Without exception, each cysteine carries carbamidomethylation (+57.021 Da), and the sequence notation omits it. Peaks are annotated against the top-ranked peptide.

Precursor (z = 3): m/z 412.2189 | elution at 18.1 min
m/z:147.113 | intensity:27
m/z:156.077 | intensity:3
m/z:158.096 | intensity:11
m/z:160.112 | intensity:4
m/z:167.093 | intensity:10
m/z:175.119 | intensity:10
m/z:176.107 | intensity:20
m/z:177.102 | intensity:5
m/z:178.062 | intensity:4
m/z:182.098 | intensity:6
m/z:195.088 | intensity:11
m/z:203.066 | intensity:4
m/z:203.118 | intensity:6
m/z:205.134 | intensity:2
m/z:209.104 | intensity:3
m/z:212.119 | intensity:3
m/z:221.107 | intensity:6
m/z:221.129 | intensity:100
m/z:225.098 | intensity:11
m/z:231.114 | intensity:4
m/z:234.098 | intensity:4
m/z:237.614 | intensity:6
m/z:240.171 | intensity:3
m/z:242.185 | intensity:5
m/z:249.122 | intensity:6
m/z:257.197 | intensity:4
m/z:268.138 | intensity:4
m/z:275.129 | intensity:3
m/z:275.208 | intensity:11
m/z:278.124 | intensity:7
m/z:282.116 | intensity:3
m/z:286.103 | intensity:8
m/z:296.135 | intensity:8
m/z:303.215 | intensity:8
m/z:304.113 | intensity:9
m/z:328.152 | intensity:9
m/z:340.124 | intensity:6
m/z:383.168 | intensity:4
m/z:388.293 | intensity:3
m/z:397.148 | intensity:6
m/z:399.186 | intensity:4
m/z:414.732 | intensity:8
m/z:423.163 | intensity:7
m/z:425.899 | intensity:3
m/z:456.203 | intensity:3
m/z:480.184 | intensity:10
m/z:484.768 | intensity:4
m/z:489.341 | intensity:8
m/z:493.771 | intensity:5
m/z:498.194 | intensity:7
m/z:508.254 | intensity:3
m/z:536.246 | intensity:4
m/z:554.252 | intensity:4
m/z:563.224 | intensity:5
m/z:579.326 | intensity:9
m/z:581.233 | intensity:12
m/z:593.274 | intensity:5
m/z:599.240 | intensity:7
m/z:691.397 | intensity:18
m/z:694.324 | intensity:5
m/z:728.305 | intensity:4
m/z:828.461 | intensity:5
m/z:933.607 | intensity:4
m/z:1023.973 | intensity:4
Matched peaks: y_1 (147.113), y_2 (275.208), y_3 (388.293), y_4 (489.341), y_6 (691.397), y_7 (828.461), y_7^2 (414.732), y_9^2 (493.771), b_2 (249.122), y_2-18 (257.197), y_9-18^2 (484.768), b_2-18 (231.114), b_7-18 (728.305), a_2 (221.129), internal TGH-18 (278.124), internal SDT-18 (286.103), internal TGH (296.135), internal SDT (304.113), internal HSD (340.124), internal TGHS (383.168), internal GHSD (397.148)
Suggested sequence: TFTGHSDTLKK
Conf.: 99%
Explained intensity: 49%
Bonds covered: 7 of 10
Protein match: Protein wos2 (MMYC01_205710, A0A175W1I8)
Position in protein: 50-60
Specificity: one end was not made by the enzyme

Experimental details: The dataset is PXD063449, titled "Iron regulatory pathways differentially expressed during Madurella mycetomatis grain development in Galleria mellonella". Sampled organism(s): Madurella mycetomatis. Cleavage enzyme: trypsin. Acquisition details: instrument Q Exactive, fragmentation HCD.